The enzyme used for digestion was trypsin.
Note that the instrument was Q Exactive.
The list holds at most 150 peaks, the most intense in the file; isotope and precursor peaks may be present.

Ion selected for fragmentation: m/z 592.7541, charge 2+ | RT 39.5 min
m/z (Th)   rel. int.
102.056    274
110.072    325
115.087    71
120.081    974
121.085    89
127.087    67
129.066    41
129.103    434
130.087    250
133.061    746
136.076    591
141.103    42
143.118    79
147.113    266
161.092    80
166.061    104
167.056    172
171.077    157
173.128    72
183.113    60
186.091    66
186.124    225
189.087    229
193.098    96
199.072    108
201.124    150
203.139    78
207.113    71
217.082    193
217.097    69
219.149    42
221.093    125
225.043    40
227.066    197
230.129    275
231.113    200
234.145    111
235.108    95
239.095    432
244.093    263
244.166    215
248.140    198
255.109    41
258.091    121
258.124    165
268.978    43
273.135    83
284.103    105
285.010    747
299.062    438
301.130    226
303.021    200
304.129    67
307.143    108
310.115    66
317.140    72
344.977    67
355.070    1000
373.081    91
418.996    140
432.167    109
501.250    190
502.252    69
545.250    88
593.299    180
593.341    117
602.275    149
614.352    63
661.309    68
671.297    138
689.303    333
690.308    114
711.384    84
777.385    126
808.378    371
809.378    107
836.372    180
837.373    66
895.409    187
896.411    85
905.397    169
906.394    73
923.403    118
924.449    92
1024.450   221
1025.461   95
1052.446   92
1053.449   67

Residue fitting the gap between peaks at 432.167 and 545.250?
The match is leucine or isoleucine (L/I): gap 113.083, residue mass 113.084.

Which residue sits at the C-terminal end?
Asparagine (N).

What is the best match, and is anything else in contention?
C[+57.0215]RDLGSFSEN
Reliability: 99%
Other contenders: -

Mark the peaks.
y1 (133.06), b2 (317.14), b3 (432.17), b4 (545.25), b5 (602.28), b6 (689.30), b7 (836.37), b8 (923.40), b9 (1052.45), y2-18 (244.09), b6-18 (671.30), b8-18 (905.40), a6 (661.31), a7 (808.38), a8 (895.41), a9 (1024.45), imm. E (102.06), imm. F (120.08), imm. F iso1 (121.09), b6 iso1 (690.31), a7 iso1 (809.38), b7 iso1 (837.37), a8 iso1 (896.41), b8-18 iso1 (906.39), a9 iso1 (1025.46), b9 iso1 (1053.45)

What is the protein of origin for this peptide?
Complement C3 (C3, A0A9L0RG95), residues 1719 to 1728.

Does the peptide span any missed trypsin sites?
It contains 1, located after R2.

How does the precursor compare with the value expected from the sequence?
Error +0.7 ppm vs. calculated m/z 592.7537.